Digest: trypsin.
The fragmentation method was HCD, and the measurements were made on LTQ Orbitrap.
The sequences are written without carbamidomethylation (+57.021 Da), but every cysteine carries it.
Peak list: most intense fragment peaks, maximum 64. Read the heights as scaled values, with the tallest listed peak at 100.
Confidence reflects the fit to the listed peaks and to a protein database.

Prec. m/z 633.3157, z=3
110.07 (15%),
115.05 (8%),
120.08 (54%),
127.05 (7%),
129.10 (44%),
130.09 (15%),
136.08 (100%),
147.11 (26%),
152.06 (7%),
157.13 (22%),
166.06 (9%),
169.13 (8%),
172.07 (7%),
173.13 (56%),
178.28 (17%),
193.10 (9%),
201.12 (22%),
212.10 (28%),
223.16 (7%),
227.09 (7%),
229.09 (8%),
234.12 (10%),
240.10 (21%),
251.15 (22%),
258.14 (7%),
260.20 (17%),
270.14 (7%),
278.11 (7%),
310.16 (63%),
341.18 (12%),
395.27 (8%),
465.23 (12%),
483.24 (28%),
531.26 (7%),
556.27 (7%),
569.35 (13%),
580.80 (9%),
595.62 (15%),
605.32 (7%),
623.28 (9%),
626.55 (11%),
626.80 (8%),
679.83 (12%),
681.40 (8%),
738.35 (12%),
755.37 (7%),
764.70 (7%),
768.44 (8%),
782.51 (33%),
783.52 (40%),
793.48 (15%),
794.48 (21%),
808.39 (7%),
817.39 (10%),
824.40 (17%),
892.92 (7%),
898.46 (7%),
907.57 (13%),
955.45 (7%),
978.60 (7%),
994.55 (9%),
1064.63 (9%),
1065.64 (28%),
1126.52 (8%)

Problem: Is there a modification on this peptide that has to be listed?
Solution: No, none.

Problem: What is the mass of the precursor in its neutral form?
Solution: 1896.925 Da, from (m/z − 1.00728) × 3.

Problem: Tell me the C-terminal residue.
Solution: K, that is, lysine.

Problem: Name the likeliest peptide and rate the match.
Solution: LHNDRVYYVSEMMLK (confident)

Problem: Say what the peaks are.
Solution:
m/z 110.07: imm H
m/z 129.10: y1-H2O
m/z 130.09: y1-NH3
m/z 136.08: imm Y
m/z 147.11: y1
m/z 223.16: a2
m/z 251.15: b2
m/z 260.20: y2
m/z 531.26: b8++
m/z 580.80: b9++
m/z 595.62: y14+++
m/z 679.83: b11-H2O++
m/z 738.35: y6
m/z 824.40: y13++
m/z 892.92: y14++
m/z 898.46: b7